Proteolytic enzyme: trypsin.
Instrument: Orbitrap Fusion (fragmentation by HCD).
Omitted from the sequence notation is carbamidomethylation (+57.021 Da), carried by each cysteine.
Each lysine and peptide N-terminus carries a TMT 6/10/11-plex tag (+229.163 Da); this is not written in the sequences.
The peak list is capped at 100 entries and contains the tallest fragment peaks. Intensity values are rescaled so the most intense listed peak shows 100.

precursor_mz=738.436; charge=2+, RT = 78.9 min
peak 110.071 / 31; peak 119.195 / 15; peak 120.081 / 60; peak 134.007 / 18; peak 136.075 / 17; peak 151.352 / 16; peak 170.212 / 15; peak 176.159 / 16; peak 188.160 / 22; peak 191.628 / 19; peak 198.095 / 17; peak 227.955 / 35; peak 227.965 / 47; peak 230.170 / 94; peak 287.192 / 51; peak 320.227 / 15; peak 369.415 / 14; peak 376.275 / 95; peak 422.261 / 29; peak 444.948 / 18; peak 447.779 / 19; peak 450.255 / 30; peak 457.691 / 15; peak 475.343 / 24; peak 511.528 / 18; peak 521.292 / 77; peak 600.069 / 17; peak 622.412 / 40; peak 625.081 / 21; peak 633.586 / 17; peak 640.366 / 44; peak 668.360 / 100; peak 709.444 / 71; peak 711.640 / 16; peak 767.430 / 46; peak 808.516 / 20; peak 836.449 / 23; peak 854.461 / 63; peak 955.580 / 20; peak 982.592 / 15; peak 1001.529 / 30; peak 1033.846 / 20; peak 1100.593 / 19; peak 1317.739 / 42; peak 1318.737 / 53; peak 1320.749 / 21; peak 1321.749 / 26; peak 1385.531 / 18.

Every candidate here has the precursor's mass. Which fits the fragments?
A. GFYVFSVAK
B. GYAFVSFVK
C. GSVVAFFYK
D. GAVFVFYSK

B
Ion types: b and y; matched: 3 for A, 14 for B, 3 for C and 3 for D.

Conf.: 99%
Assignments: {"y1": 376.275, "y2": 475.343, "y3": 622.412, "y4": 709.444, "y5": 808.516, "y6": 955.580, "b1": 287.192, "b2": 450.255, "b3": 521.292, "b4": 668.360, "b5": 767.430, "b6": 854.461, "b7": 1001.529, "b8": 1100.593, "b6-H2O": 836.449, "a2": 422.261, "a4": 640.366, "imm(F)": 120.081, "imm(Y)": 136.075, "tag ion": 230.170}